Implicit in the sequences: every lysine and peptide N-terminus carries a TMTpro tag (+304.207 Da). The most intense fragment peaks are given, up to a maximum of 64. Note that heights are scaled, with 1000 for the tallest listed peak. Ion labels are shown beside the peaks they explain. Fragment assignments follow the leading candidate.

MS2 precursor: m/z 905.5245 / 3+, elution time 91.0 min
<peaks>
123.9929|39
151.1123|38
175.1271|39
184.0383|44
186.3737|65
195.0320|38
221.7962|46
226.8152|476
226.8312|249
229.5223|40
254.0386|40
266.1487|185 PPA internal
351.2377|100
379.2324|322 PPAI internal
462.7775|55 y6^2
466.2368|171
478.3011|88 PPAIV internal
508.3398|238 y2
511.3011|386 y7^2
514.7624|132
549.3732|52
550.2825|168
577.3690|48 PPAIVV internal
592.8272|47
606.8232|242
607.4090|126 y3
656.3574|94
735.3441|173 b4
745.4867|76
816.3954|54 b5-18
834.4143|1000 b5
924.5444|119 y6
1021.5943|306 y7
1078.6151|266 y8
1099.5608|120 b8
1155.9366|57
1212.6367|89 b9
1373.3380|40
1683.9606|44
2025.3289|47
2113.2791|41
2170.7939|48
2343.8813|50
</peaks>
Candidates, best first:
  EADDVPPAIVVLIGPPGYVGK	90%
Mods: only the fixed ones
Explained intensity: 59%
Protein: diguanylate cyclase (Bd0742, Q6MPU8)
Protein positions: 38-58
Species: Bdellovibrio bacteriovorus
Observed mass: 2713.552 Da
Order not fixed by the main ion series: E1-D4, P6-A8, V10-I13, P16-Y18, G20-K21

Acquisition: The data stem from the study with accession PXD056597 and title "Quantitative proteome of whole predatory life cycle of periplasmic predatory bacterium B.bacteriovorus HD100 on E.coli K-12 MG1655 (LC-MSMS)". The material is from Bdellovibrio bacteriovorus HD100. Experimental condition: strain: HD100 and K-12 MG1655; material: cell pellet; genotype: wild type; medium: Ca/HEPES buffer. The peptides come from proteins digested with trypsin. Run on Orbitrap Fusion Lumos.